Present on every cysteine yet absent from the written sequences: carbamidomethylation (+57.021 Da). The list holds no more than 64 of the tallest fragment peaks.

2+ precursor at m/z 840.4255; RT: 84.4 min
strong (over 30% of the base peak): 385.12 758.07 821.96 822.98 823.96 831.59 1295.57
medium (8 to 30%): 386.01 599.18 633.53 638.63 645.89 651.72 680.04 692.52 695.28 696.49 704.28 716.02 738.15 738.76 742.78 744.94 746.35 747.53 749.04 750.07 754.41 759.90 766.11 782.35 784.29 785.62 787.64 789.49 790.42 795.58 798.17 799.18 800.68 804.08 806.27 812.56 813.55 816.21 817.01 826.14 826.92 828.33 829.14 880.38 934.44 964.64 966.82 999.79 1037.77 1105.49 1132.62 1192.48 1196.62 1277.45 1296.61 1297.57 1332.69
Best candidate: GFMVLDGDVFDVPIR, good
Modifications: none | Molecular formula: C77H118N18O22S | Backbone bonds with an ion: 4 of 14 | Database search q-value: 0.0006 | Precursor neutral mass: 1678.836 Da | Residues the ladder does not order: G1-L5, D6-V9, F10-D11, P13-R15
Labelled peaks:
385.12 y3
746.35 y6
831.59 p-18^2
934.44 b9
1132.62 y10
1196.62 b11
1295.57 b12
1296.61 b12 iso1

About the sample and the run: enzyme=trypsin. Fragmented by CID. Expect fragment mass errors of up to 0.5 m/z.